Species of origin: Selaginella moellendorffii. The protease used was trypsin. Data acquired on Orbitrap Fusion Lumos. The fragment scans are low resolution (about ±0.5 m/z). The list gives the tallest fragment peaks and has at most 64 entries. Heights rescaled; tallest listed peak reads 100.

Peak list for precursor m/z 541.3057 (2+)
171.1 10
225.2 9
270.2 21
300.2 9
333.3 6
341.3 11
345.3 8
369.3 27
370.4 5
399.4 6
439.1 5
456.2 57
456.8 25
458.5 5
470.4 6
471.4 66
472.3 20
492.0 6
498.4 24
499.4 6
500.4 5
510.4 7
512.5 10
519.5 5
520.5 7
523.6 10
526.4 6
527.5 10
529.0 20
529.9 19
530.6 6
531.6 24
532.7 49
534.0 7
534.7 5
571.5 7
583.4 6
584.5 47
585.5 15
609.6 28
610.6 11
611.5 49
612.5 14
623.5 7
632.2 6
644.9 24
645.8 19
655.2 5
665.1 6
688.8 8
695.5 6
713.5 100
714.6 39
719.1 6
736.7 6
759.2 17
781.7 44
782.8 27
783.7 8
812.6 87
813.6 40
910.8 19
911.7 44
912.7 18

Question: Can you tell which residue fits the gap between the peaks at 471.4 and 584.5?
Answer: Measured gap 113.1 versus residue mass 113.1: a match to leucine or isoleucine (L/I).

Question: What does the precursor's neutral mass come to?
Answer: Using (m/z − 1.00728) × 2, the mass is 1080.597 Da.

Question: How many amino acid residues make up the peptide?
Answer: Peptide length = 10 residues.

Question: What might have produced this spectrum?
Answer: VAVVELPFAH (confidence 0.99)

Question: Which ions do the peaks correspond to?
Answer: 171.1 b2 | 270.2 b3 | 341.3 a4 | 369.3 b4 | 370.4 b4 isotope | 470.4 a5 | 471.4 y4 | 472.3 y4 isotope | 492.0 y9 2+ | 498.4 b5 | 499.4 b5 isotope | 532.7 parent-H2O 2+ | 584.5 y5 | 585.5 y5 isotope | 611.5 b6 | 612.5 b6 isotope | 695.5 y6-H2O | 713.5 y6 | 714.6 y6 isotope | 812.6 y7 | 813.6 y7 isotope | 911.7 y8 | 912.7 y8 isotope

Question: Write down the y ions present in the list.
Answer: y4, y5, y6, y7, y8 and y9.

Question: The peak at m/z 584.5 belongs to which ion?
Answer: m/z 584.5 is assigned as y5, that is, the last 5 residues (LPFAH), charge 1+.